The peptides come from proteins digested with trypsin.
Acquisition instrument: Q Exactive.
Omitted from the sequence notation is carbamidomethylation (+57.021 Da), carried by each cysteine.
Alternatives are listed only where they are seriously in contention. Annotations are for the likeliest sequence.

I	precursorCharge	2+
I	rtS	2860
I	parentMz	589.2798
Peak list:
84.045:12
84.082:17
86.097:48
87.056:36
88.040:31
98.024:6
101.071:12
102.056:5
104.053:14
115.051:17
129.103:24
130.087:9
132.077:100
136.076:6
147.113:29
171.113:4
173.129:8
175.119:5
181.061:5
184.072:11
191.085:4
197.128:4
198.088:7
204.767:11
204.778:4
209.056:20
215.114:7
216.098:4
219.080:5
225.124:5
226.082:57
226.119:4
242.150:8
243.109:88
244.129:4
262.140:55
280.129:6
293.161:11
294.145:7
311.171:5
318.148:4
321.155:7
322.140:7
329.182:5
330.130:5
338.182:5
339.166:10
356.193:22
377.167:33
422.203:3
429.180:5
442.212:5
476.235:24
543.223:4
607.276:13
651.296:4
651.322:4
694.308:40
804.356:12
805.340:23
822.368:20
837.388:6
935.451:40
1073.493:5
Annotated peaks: 147.113 y1 +K, 262.140 y2 +D, 377.167 y3 +D, 476.235 y4 +V, 607.276 y5 +M, 694.308 y6 +S, 822.368 y7 +Q, 935.451 y8 +L, 243.109 b2 +NQ, 356.193 b3 +L, 129.103 y1-H2O, 130.087 y1-NH3, 244.129 y2-H2O, 804.356 y7-H2O, 805.340 y7-NH3, 226.082 b2-NH3, 338.182 b3-H2O, 339.166 b3-NH3, 87.056 a1, 215.114 a2, 191.085 int(SM-CO), 198.088 int(QS-H2O), 216.098 int(QS), 219.080 int(SM), 242.150 int(QL), 311.171 int(LQS-H2O), 318.148 int(SMV), 329.182 int(LQS), 330.130 int(VDD), 84.045 immonium Q-NH3, 84.082 immonium K-NH3, 86.097 immonium L/I, 88.040 immonium D, 101.071 immonium Q, 104.053 immonium M
Suggested sequence: NQLQSMVDDK [99%]
PTMs: none; Calculated monoisotopic mass: 1176.5445 Da; Mass error: +0.5 ppm; Intensity explained: 72%; Backbone bonds with an ion: 8 of 9; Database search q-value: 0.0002; Neutral mass: 1176.545 Da